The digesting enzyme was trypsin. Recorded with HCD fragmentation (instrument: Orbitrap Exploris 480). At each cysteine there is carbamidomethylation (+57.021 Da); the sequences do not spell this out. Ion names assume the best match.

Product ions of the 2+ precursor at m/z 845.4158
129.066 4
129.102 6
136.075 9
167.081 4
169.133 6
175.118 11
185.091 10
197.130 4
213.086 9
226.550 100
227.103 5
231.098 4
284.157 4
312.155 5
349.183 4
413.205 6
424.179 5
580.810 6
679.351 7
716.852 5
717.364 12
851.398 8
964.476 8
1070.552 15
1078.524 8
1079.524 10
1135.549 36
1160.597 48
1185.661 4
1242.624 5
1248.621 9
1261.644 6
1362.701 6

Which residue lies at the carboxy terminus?
R, that is, arginine.

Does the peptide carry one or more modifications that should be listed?
No, none.

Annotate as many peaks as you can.
* 175.118 = y_1
* 679.351 = y_5
* 851.398 = y_7
* 964.476 = y_8
* 1078.524 = y_10
* 1135.549 = y_11
* 1248.621 = y_12
* 716.852 = y_14^2
* 129.066 = b_2
* 424.179 = b_5-H2O
* 136.075 = immonium Y
* 1079.524 = y_10+i

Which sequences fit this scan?
AGEPSIGGGLGDQVYNR
Est. probability: 99%

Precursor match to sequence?
Expected m/z 845.4132; deviation +3.1 ppm.

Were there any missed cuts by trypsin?
Zero missed sites.

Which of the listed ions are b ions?
b2.

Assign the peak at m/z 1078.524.
The peak at m/z 1078.524 is assigned to y_10, which represents the last 10 residues (GGLGDQVYNR), charge 1+.